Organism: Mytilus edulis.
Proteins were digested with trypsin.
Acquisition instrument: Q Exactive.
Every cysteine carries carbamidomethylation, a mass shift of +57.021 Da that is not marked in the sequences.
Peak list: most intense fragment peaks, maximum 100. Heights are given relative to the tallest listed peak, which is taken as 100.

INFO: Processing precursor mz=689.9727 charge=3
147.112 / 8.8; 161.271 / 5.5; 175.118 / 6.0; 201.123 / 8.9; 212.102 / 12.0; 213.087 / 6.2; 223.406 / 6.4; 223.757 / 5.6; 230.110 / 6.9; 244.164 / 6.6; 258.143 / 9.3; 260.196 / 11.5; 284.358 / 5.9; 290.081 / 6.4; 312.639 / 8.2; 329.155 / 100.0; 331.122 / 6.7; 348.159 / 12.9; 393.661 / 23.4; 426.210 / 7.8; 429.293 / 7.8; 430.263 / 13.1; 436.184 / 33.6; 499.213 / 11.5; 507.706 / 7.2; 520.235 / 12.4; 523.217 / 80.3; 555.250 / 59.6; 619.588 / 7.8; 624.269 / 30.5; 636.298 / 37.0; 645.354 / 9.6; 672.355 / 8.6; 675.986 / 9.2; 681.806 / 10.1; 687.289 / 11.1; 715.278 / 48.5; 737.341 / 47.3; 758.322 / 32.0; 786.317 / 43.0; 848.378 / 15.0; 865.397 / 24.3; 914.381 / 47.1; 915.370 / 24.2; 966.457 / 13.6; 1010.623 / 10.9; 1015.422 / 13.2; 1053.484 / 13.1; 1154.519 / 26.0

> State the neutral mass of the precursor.
By the relation M = (m/z − 1.00728) × 3, M is 2066.896 Da.

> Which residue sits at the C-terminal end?
The residue is lysine (K).

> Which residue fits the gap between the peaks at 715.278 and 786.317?
Measured gap 71.039 versus residue mass 71.037: a match to alanine (A).

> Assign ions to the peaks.
147.11 is y1 | 201.12 is IS internal | 212.10 is QT-H2O internal | 213.09 is DP internal | 230.11 is QT internal | 258.14 is y2-H2O | 290.08 is EC internal | 329.16 is b3 | 393.66 is b7^2 | 426.21 is b4 | 436.18 is y3 | 499.21 is b9-H2O^2 | 523.22 is y4 | 555.25 is b5 | 636.30 is y5 | 687.29 is a6 | 715.28 is b6 | 737.34 is y6 | 758.32 is a7 | 786.32 is b7 | 848.38 is y7-NH3 | 865.40 is y7 | 914.38 is b8 | 966.46 is y8 | 1015.42 is b9 | 1053.48 is y9 | 1154.52 is y10

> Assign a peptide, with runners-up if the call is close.
RGDPECAQTSTQTISCEK - confident, 99%